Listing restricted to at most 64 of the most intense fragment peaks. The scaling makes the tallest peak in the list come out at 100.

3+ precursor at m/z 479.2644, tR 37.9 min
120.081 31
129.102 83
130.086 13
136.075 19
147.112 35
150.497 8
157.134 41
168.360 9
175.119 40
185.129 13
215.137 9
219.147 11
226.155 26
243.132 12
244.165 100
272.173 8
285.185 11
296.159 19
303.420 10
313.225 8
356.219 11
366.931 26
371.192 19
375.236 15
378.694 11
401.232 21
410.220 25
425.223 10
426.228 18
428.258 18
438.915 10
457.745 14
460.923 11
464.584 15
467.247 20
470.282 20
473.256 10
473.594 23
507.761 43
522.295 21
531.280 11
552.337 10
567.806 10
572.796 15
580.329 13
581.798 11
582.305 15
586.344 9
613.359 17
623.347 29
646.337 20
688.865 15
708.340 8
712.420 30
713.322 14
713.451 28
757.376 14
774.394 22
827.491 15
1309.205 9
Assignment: RRGGGISETFTVR
Confidence in the match: fairly high
Molecular formula: C60H102N22O19 | Calculated mass: 1434.7692 Da | Error: +1.5 ppm | Explained intensity: 25% | Cleavages seen: 5 of 12 | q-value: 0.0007 | Protein: Large ribosomal subunit protein bL19 (rplS, A0ABM5LW99) | Protein's organism: Bacillus atrophaeus
Labelled peaks: 120.081 is immonium F; 175.119 is y1; 375.236 is y3; 410.220 is b4-17; 457.745 is b9^2; 467.247 is b5-17; 473.256 is p-18^3; 473.594 is p-17^3; 522.295 is y4; 531.280 is b10^2; 572.796 is b11-18^2; 580.329 is b6-17; 581.798 is b11^2; 582.305 is b11^2 M+1; 623.347 is y5

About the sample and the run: organism=Bacillus atrophaeus ATCC 9372. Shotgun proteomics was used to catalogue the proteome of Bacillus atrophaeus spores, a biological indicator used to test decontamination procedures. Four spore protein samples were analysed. Experimental condition: strain: ATCC 9372; material: spores; extract: SDS-PAGE single band, trypsin digest. Cleavage enzyme: trypsin. Which instrument? Q Exactive HF.